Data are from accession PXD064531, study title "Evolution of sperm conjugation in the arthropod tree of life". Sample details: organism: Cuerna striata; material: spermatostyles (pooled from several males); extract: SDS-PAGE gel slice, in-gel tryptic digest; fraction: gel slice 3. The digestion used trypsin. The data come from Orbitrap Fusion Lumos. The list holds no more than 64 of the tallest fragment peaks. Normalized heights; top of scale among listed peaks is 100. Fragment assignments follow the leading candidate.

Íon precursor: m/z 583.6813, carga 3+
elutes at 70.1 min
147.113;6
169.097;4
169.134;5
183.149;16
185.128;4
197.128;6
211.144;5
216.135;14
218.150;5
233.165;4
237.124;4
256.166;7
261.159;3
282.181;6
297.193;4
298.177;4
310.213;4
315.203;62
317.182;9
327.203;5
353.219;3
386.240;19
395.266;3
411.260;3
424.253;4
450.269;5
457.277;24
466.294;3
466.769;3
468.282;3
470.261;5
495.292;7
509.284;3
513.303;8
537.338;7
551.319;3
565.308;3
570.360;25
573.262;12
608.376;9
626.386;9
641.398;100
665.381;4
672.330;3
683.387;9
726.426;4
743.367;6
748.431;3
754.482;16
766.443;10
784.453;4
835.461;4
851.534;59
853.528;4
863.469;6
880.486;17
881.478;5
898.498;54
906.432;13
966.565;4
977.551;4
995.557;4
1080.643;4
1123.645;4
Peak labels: y(7) = 641.398, y(3) = 315.203, y(9) = 851.534, b(9) = 898.498, y(6) = 570.360, y(5) = 457.277, y(4) = 386.240, b(9)-18 = 880.486, y(8) = 754.482, internal PI-28 = 183.149, b(2) = 216.135, b(16)^2 = 766.443, b(6) = 626.386, b(6)-18 = 608.376, b(3) = 317.182, b(5) = 513.303, internal ALA = 256.166, b(5)-18 = 495.292, internal PIALAA = 537.338, y(1) = 147.113, internal PV = 197.128, internal PIA = 282.181, internal PI = 211.144, b(9)-17 = 881.478, internal PV-28 = 169.134, internal KTP = 327.203, y(2) = 218.150, b(8) = 784.453, b(10) = 995.557, internal IA = 185.128, y(3)-18 = 297.193, internal PVL = 310.213, internal AP = 169.097, y(3)-17 = 298.177, y(12) = 1123.645, internal PVLGT = 468.282, internal PIAL = 395.266, internal LAAP = 353.219, internal TPVL = 411.260
Peptide matches:
1) SKTPVLGTNPIALAAPAK (confident, 99%)
Elemental formula: C79H137N21O23
Theoretical neutral mass: 1748.0196 Da
Error: +1.4 ppm
Share of listed intensity explained: 82%
Bond coverage: 14 of 17
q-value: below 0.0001
Observed mass: 1748.022 Da